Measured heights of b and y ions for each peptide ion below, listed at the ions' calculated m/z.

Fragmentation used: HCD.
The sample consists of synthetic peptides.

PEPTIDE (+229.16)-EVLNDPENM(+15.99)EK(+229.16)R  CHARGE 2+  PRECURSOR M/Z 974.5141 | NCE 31
1. mz[1148.593] = 47 <y7>
2. mz[1026.531] = 3 <b7>
3. mz[800.435] = 100 <b5>
4. mz[795.411] = 3 <y11^2>
5. mz[685.408] = 7 <b4>
6. mz[574.800] = 20 <y7^2>
7. mz[571.365] = 7 <b3>
8. mz[532.377] = 10 <y2>
9. mz[458.281] = 10 <b2>
10. mz[359.213] = 10 <b1>

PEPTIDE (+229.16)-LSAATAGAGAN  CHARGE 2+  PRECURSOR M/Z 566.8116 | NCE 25
1. mz[1000.562] = 31 <b10>
2. mz[929.525] = 52 <b9>
3. mz[872.504] = 75 <b8>
4. mz[801.467] = 58 <b7>
5. mz[744.445] = 52 <b6>
6. mz[673.408] = 42 <b5>
7. mz[572.361] = 42 <b4>
8. mz[460.215] = 10 <y6>
9. mz[389.178] = 21 <y5>
10. mz[332.156] = 10 <y4>
11. mz[261.119] = 40 <y3>
12. mz[204.098] = 42 <y2>
13. mz[133.061] = 100 <y1>

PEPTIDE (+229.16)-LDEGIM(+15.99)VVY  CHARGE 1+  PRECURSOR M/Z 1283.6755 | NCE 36
1. mz[1102.602] = 2 <b8>
2. mz[1003.533] = 6 <b7>
3. mz[904.465] = 25 <b6>
4. mz[757.429] = 77 <b5>
5. mz[644.345] = 100 <b4>
6. mz[587.324] = 46 <b3>
7. mz[458.281] = 81 <b2>
8. mz[343.254] = 22 <b1>
9. mz[281.150] = 2 <y2>

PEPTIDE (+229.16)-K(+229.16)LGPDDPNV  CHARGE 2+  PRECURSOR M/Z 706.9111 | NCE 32
1. mz[1084.640] = 4 <b6>
2. mz[969.613] = 1 <b5>
3. mz[757.534] = 1 <b3>
4. mz[700.512] = 2 <b2>
5. mz[648.372] = 9 <b8^2>
6. mz[591.350] = 3 <b7^2>
7. mz[587.428] = 3 <b1>
8. mz[542.824] = 100 <b6^2>
9. mz[485.310] = 23 <b5^2>
10. mz[329.182] = 7 <y3>

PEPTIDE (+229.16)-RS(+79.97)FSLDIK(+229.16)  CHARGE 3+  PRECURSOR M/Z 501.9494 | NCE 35
1. mz[1015.481] = 3 <b6>
2. mz[951.571] = 10 <y6>
3. mz[804.503] = 11 <y5>
4. mz[717.471] = 21 <y4>
5. mz[604.387] = 61 <y3>
6. mz[564.786] = 6 <b7^2>
7. mz[508.244] = 72 <b6^2>
8. mz[489.360] = 100 <y2>
9. mz[450.731] = 7 <b5^2>
10. mz[394.189] = 25 <b4^2>
11. mz[386.271] = 6 <b1>
12. mz[376.276] = 82 <y1>
13. mz[350.673] = 4 <b3^2>
14. mz[277.138] = 56 <b2^2>
15. mz[245.184] = 3 <y2^2>
16. mz[193.639] = 14 <b1^2>